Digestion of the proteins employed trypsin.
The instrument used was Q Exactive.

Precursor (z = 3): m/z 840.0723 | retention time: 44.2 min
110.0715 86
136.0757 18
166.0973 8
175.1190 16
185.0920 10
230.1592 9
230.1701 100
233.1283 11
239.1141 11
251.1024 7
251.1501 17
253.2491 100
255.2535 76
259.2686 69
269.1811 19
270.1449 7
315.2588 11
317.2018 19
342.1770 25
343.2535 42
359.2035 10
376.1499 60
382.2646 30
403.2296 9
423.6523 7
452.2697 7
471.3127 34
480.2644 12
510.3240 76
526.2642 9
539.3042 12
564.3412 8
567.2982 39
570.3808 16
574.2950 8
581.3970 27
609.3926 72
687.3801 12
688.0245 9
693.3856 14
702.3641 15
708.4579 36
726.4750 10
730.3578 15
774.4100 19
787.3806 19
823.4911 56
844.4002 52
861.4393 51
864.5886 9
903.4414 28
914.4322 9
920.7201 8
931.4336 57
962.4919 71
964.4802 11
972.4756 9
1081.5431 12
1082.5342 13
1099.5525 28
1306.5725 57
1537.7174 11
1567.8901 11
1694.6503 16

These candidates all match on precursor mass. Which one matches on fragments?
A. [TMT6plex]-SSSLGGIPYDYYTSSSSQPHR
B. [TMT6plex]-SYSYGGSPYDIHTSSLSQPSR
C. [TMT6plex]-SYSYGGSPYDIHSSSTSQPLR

B
Matching the b and y ions to the spectrum gives 2 for A, 16 for B and 11 for C.

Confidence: 99%
Peak assignments:
* 110.0715 = immonium H
* 136.0757 = immonium Y
* 175.1190 = y1
* 230.1701 = cleaved tag
* 317.2018 = b1
* 342.1770 = y3-NH3
* 359.2035 = y3
* 376.1499 = internal PYD
* 452.2697 = a2
* 480.2644 = b2
* 539.3042 = a3
* 567.2982 = b3
* 574.2950 = y5
* 687.3801 = y6
* 702.3641 = a4
* 730.3578 = b4
* 774.4100 = y7
* 787.3806 = b5
* 844.4002 = b6
* 861.4393 = y8
* 903.4414 = a7
* 931.4336 = b7
* 962.4919 = y9
* 1081.5431 = y10-H2O
* 1082.5342 = y10-NH3
* 1099.5525 = y10
* 1306.5725 = b10